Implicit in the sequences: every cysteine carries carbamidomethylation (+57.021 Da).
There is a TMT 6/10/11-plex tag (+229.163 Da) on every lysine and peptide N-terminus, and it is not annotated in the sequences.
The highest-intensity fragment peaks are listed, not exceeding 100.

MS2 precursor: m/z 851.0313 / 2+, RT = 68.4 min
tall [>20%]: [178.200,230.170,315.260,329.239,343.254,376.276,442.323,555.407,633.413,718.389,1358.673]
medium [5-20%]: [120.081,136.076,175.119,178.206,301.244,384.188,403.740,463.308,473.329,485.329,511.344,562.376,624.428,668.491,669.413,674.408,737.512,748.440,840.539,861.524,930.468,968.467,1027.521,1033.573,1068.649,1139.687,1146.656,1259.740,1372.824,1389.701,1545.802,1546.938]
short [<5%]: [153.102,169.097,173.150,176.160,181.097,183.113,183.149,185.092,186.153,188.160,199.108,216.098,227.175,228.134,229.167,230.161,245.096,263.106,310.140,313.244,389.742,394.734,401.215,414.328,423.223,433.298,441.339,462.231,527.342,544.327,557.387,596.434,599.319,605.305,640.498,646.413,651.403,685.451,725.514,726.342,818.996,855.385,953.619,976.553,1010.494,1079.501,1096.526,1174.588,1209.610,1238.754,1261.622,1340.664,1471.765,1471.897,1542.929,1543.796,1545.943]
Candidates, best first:
1. VILLGDIDAVSK 99%
Calculated monoisotopic mass: 1700.0490 Da; Precursor mass error: -0.5 ppm; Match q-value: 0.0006; Protein: 2-hydroxyacyl-CoA lyase 1 (Hacl1, Q9QXE0); Residues whose order the peaks leave open: none
Peak identities:
- cleaved tag, 230.170
- a(1), 301.244
- b(1), 329.239
- y(1), 376.276
- a(2), 414.328
- b(2), 442.323
- y(2), 463.308
- b(3), 555.407
- y(3), 562.376
- y(4), 633.413
- a(4), 640.498
- b(4), 668.491
- b(5), 725.514
- y(5), 748.440
- b(6), 840.539
- y(6), 861.524
- b(7), 953.619
- y(7), 976.553
- y(8), 1033.573
- b(8), 1068.649
- b(9), 1139.687
- y(9), 1146.656
- b(10), 1238.754
- y(10), 1259.740
- y(11), 1372.824

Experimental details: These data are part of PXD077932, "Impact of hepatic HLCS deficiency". This sample is of Mus musculus origin. Sample conditions: run type: fraction series; material: liver; genotype: Hlcs floxed; time: 24 h fasted; tmt mix: eGFP-injected control and iCre-injected Hlcs liver knockout; fraction: 11. Peptides were produced with trypsin as the protease. Instrument used: Orbitrap Fusion Lumos. Fragmentation used: HCD.